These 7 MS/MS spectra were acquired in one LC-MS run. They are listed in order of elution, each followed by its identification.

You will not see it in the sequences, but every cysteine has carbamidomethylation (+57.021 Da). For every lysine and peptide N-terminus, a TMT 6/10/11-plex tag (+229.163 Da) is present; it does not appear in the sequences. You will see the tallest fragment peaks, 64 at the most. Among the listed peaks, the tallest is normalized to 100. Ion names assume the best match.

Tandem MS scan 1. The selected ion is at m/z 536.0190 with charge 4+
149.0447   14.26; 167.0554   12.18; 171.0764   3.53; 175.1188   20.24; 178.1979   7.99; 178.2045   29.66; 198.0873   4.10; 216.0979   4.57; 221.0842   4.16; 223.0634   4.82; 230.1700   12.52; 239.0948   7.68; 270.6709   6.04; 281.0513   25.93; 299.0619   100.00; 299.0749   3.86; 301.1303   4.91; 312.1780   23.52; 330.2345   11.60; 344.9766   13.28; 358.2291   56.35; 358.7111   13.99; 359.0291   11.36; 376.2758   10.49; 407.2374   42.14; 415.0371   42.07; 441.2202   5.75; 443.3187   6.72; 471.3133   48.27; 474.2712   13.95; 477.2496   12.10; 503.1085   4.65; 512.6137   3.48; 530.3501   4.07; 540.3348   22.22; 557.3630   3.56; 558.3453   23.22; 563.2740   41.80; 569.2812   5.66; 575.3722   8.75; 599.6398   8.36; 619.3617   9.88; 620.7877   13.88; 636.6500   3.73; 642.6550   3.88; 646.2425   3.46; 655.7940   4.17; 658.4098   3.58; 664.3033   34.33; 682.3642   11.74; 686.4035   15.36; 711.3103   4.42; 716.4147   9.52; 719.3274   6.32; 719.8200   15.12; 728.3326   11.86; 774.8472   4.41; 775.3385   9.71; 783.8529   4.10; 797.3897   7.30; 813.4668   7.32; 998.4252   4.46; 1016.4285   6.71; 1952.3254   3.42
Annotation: {"y1 +R": 175.1188, "y2 +H": 312.1780, "y3 +E": 441.2202, "y4 +Q": 569.2812, "y5 +L": 682.3642, "y6 +D": 797.3897, "y7^2+ +R": 477.2496, "y9^2+ +GD": 563.2740, "y10^2+ +D": 620.7877, "y11^2+ +S": 664.3033, "y12^2+ +Q": 728.3326, "b1 +Q": 358.2291, "b2 +L": 471.3133, "b3 +S": 558.3453, "b4 +Q": 686.4035, "y11-17^2+": 655.7940, "y12-18^2+": 719.3274, "y12-17^2+": 719.8200, "y13-17^2+": 783.8529, "b3-18": 540.3348, "a1": 330.2345, "a2": 443.3187, "a3": 530.3501, "a4": 658.4098, "internal SQ-18": 198.0873, "internal SQ": 216.0979, "cleaved tag": 230.1700}
Call: QLSQQSDGDRDLQEHR (prob. 0.99)
Organism: Mus musculus

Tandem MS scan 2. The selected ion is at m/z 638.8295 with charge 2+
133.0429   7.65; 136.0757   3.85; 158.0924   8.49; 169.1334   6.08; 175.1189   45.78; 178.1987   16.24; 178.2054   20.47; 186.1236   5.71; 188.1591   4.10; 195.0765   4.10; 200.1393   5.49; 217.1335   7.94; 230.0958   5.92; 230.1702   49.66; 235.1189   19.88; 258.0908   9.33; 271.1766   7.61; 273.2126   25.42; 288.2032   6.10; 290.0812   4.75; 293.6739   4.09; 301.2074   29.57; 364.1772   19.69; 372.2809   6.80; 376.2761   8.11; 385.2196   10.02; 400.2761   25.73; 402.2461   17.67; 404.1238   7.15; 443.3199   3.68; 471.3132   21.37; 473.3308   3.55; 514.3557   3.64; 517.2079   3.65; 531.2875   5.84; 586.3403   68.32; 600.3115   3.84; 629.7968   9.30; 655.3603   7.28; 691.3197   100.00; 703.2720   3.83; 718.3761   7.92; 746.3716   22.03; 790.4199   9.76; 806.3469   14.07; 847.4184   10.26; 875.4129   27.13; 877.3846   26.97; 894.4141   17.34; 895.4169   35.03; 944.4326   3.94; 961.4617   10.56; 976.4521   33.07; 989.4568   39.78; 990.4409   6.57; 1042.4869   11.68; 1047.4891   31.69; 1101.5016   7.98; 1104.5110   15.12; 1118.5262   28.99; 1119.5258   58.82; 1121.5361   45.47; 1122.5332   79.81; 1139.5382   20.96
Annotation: {"y1 +R": 175.1189, "y2 +I": 288.2032, "y3 +N": 402.2461, "y4 +E": 531.2875, "y5 +C": 691.3197, "y6 +D": 806.3469, "y7 +A": 877.3846, "y8 +V": 976.4521, "b1 +A": 301.2074, "b2 +V": 400.2761, "b3 +A": 471.3132, "b4 +D": 586.3403, "b5 +C": 746.3716, "b6 +E": 875.4129, "b7 +N": 989.4568, "y1-17": 158.0924, "y2-17": 271.1766, "y3-17": 385.2196, "a1": 273.2126, "a2": 372.2809, "a3": 443.3199, "a5": 718.3761, "a6": 847.4184, "a7": 961.4617, "internal CE": 290.0812, "internal CEN": 404.1238, "internal CENI": 517.2079, "immonium C(cam)": 133.0429, "cleaved tag": 230.1702}
Call: AVADCENIR (prob. 0.99)
Organism: Mus musculus

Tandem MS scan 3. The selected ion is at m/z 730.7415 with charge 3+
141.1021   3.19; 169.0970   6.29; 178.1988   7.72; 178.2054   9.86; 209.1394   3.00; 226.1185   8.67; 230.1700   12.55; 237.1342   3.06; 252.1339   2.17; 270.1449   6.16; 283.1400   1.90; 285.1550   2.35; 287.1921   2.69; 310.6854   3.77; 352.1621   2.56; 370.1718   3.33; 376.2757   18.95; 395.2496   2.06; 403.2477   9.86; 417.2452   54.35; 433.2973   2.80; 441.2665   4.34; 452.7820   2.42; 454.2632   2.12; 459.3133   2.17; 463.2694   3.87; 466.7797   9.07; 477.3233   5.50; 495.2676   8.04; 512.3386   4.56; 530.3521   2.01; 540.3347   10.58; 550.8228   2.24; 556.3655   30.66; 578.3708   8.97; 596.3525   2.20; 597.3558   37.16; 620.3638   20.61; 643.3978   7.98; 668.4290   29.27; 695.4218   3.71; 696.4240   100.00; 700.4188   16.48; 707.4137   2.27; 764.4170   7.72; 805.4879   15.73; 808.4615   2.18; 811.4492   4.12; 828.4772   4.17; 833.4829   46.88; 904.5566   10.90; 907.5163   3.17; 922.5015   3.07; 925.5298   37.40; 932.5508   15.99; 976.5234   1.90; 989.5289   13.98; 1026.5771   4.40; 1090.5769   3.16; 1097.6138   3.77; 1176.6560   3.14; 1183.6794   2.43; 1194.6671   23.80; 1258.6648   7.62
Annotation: {"y1 +K": 376.2757, "y3 +PM(ox)": 620.3638, "y3^2+": 310.6854, "y5 +GS": 764.4170, "y7 +PQ": 989.5289, "y7^2+": 495.2676, "y8 +T": 1090.5769, "y10 +PA": 1258.6648, "b1 +G": 287.1921, "b3 +PG": 441.2665, "b4 +V": 540.3347, "b5 +G": 597.3558, "b6 +V": 696.4240, "b7 +H": 833.4829, "b7^2+": 417.2452, "b8 +V": 932.5508, "b8^2+": 466.7797, "b10^2+ +PA": 550.8228, "y2-64": 459.3133, "y3-64": 556.3655, "y4-64": 643.3978, "y5-64": 700.4188, "y6-64": 828.4772, "y7-64": 925.5298, "y7-64^2+": 463.2694, "y8-64": 1026.5771, "y9-64": 1097.6138, "y10-64": 1194.6671, "b11-18": 1183.6794, "a4": 512.3386, "a6": 668.4290, "a7": 805.4879, "a8": 904.5566, "internal PA-28": 141.1021, "internal PA": 169.0970, "internal VH-28": 209.1394, "internal PQ": 226.1185, "internal VH": 237.1342, "internal PAT-18": 252.1339, "internal PAT": 270.1449, "internal PQG": 283.1400, "internal PQGS": 370.1718, "cleaved tag": 230.1700}
Call: GPGVGVHVPATPQGSPM(ox)K (prob. 0.99)
Organism: Mus musculus

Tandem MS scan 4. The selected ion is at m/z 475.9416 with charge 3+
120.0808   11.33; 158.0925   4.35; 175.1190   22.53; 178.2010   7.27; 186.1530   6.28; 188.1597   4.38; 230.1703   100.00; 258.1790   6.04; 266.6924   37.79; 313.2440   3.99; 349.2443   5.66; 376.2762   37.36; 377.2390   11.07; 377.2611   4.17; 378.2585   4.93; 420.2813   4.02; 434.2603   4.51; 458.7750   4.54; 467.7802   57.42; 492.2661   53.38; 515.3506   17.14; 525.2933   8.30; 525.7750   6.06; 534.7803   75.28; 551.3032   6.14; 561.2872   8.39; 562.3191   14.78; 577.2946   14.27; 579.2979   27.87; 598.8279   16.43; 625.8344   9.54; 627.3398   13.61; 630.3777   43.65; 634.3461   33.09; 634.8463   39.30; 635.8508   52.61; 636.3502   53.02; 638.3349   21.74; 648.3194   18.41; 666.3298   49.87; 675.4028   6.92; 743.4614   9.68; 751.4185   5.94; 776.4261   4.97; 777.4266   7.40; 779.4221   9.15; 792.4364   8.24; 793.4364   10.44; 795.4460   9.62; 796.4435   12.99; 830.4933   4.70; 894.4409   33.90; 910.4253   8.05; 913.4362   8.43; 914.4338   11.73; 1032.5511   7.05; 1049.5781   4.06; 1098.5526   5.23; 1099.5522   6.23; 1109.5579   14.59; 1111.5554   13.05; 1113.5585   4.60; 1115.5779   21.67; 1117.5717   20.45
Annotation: {"y1 +K": 376.2762, "y2^2+ +R": 266.6924, "y6^2+": 467.7802, "y7 +D": 1049.5781, "y7^2+": 525.2933, "b1 +F": 377.2390, "b2 +D": 492.2661, "b3 +S": 579.2979, "b4 +S": 666.3298, "b5 +L": 779.4221, "b6 +D": 894.4409, "b7^2+ +R": 525.7750, "y2-17": 515.3506, "y2-17^2+": 258.1790, "y3-17": 630.3777, "y4-17": 743.4614, "y5-17": 830.4933, "y6-18^2+": 458.7750, "b3-18": 561.2872, "b4-18": 648.3194, "a1": 349.2443, "a3": 551.3032, "a4": 638.3349, "a5": 751.4185, "immonium F": 120.0808, "cleaved tag": 230.1703}
Call: FDSSLDRK (prob. 0.99)
Organism: Mus musculus

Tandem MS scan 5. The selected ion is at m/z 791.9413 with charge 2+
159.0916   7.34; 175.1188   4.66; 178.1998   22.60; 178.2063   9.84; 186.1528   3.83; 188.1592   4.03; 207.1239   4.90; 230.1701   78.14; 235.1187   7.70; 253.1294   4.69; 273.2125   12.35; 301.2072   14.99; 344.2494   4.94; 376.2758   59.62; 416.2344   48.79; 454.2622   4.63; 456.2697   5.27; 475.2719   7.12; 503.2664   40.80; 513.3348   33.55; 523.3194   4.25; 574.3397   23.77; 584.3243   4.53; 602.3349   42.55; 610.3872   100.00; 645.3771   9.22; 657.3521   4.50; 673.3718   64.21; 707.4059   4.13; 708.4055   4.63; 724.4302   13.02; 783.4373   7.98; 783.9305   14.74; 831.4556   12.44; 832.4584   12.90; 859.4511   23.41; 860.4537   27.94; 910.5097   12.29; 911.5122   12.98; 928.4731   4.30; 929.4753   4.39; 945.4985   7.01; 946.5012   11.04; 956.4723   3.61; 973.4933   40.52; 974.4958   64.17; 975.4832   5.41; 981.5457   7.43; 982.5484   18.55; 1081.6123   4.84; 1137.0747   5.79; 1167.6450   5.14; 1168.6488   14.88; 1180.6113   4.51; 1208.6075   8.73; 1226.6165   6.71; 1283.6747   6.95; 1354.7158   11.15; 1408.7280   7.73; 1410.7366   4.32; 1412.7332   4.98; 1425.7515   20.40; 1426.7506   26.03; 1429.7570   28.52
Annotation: {"y1 +K": 376.2758, "y2 +H": 513.3348, "y3 +P": 610.3872, "y4 +N": 724.4302, "y5 +W": 910.5097, "y6 +A": 981.5457, "y8 +SV": 1167.6450, "y8^2+": 584.3243, "b1 +A": 301.2072, "b2 +D": 416.2344, "b3 +S": 503.2664, "b4 +V": 602.3349, "b5 +A": 673.3718, "b6 +W": 859.4511, "b7 +N": 973.4933, "y4-17": 707.4059, "b7-17": 956.4723, "a1": 273.2125, "a3": 475.2719, "a4": 574.3397, "a5": 645.3771, "a6": 831.4556, "a7": 945.4985, "internal PH-28": 207.1239, "internal PH": 235.1187, "immonium W": 159.0916, "cleaved tag": 230.1701, "a6 M+1": 832.4584, "y5 M+1": 911.5122}
Call: ADSVAWNPHK (prob. 0.99)

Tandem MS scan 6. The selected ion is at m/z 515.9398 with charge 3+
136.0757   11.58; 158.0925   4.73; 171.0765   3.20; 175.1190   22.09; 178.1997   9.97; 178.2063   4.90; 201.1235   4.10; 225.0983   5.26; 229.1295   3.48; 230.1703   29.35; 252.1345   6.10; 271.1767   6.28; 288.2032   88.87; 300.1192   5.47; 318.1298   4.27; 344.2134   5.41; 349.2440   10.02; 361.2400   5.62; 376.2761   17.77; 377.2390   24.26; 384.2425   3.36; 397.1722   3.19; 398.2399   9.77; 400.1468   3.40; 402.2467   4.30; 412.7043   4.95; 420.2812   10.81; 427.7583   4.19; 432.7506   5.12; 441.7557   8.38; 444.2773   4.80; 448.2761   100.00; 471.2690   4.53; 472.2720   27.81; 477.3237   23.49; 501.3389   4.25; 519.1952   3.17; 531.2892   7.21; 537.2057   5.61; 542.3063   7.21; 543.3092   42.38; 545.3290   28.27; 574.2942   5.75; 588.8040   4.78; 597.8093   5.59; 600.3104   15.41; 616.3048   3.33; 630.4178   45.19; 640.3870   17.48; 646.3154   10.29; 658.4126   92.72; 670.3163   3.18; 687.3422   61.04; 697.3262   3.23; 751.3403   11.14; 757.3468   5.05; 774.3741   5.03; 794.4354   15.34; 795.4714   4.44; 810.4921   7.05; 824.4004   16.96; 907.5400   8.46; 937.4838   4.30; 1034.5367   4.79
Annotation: {"y1 +R": 175.1190, "y2 +L": 288.2032, "y6": 751.3403, "b1 +F": 377.2390, "b2 +A": 448.2761, "b3 +P": 545.3290, "b4 +L": 658.4126, "b5 +H": 795.4714, "b5^2+": 398.2399, "b6^2+ +S": 441.7557, "y1-17": 158.0925, "y2-17": 271.1767, "y5-64": 600.3104, "y6-64": 687.3422, "y7-64": 824.4004, "y8-64": 937.4838, "y9-64": 1034.5367, "b6-18^2+": 432.7506, "a1": 349.2440, "a2": 420.2812, "a4": 630.4178, "internal HS": 225.0983, "cleaved tag": 230.1703}
Call: FAPLHSM(ox)NDLR (prob. 0.99)
Organism: Mus musculus
Likely interfering peptide: NQAPPGLYTK, 3+, precursor 516.30. Ions: y1 376.2761, b2 472.2720, y2 477.3237, b3 543.3092, y3 640.3870, b6 794.4354, y5 810.4921, y6 907.5400

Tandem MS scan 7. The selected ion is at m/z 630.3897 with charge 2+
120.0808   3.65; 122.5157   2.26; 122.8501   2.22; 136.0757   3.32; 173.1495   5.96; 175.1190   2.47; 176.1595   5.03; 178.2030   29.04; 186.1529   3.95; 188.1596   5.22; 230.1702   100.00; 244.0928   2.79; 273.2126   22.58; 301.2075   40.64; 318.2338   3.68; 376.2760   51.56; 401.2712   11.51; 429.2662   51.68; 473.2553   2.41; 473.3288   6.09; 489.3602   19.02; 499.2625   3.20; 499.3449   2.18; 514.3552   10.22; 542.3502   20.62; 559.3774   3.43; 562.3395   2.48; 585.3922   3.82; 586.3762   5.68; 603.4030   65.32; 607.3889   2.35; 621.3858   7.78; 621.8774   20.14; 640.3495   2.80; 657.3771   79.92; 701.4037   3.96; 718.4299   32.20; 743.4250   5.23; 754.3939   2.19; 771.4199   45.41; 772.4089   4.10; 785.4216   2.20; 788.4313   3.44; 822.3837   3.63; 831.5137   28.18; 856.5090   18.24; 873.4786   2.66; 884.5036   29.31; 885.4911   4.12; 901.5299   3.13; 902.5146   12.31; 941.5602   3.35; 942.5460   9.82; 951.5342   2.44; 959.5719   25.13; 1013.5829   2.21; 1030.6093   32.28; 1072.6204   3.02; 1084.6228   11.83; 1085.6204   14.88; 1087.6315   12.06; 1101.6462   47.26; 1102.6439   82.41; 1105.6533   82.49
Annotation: {"y1 +K": 376.2760, "y2 +L": 489.3602, "y3 +N": 603.4030, "y4 +D": 718.4299, "y5 +L": 831.5137, "y6 +Q": 959.5719, "b1 +A": 301.2075, "b2 +Q": 429.2662, "b3 +L": 542.3502, "b4 +D": 657.3771, "b5 +N": 771.4199, "b6 +L": 884.5036, "y3-18": 585.3922, "y3-17": 586.3762, "y4-17": 701.4037, "y6-18": 941.5602, "y6-17": 942.5460, "b4-17": 640.3495, "b5-17": 754.3939, "a1": 273.2126, "a2": 401.2712, "a3": 514.3552, "a5": 743.4250, "a6": 856.5090, "parent-18^2+": 621.3858, "parent-17^2+": 621.8774, "cleaved tag": 230.1702}
Call: AQLDNLK (prob. 0.99)
Organism: Mus musculus

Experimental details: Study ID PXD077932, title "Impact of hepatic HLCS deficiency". This one is from Mus musculus. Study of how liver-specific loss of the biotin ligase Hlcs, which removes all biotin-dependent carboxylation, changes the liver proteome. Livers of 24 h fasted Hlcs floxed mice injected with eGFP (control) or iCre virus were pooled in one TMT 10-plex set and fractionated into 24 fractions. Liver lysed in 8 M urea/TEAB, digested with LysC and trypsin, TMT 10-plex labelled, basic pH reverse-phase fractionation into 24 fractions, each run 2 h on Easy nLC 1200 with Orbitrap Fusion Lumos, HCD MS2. Recorded for this sample: run type: fraction series; material: liver; genotype: Hlcs floxed; time: 24 h fasted; tmt mix: eGFP-injected control and iCre-injected Hlcs liver knockout; fraction: 5. Digested with trypsin. Spectra were recorded on Orbitrap Fusion Lumos using HCD fragmentation.